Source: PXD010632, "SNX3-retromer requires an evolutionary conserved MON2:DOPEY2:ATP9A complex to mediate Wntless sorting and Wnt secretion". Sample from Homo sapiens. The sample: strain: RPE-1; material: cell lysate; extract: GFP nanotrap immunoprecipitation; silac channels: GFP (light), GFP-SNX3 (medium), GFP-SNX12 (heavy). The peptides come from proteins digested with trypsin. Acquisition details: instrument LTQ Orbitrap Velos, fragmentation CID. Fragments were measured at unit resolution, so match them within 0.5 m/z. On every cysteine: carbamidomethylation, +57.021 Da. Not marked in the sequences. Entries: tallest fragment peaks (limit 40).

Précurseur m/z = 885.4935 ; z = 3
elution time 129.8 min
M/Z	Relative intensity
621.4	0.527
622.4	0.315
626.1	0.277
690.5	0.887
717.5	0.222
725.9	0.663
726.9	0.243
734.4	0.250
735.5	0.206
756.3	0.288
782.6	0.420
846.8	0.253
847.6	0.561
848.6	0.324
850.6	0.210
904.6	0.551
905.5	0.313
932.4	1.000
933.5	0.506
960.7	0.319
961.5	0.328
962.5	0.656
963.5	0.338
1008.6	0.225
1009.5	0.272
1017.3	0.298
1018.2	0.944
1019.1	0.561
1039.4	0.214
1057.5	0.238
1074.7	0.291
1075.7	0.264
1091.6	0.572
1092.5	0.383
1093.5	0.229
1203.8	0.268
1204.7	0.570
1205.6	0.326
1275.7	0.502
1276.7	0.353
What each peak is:
y5 621.4
b11²⁺ 626.1
b12²⁺ 690.5
b13²⁺ 725.9
y6 734.4
b6 756.3
b14²⁺ 782.6
b15²⁺ 846.8
y7 847.6
y7 M+1 848.6
b16²⁺ 904.6
b17²⁺ 960.7
y8 962.5
y8 M+1 963.5
b18-H2O²⁺ 1008.6
y18-H2O²⁺ or b18-NH3²⁺ 1009.5
b18²⁺ 1017.3
b9-H2O 1039.4
b9 1057.5
y9 1091.6
y9 M+1 1092.5
y21²⁺ 1203.8
y10 1204.7
y10 M+1 1205.6
y11 1275.7
y11 M+1 1276.7
Candidate peptides: {"TFEQLHSTIGHQALEDILPFLLK[+4.0251]": "99%"}
Molecular formula: C123H188[2H]4N30O35 | Precursor mass error: +6.4 ppm | Share of listed intensity explained: 65% | Bond coverage: 11 of 22 | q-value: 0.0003 | Protein's organism: Homo sapiens | Neutral mass: 2653.459 Da | Stretches of unproven order: T1-F2, E3-H6, S7-I9, G10-H11, P19-K23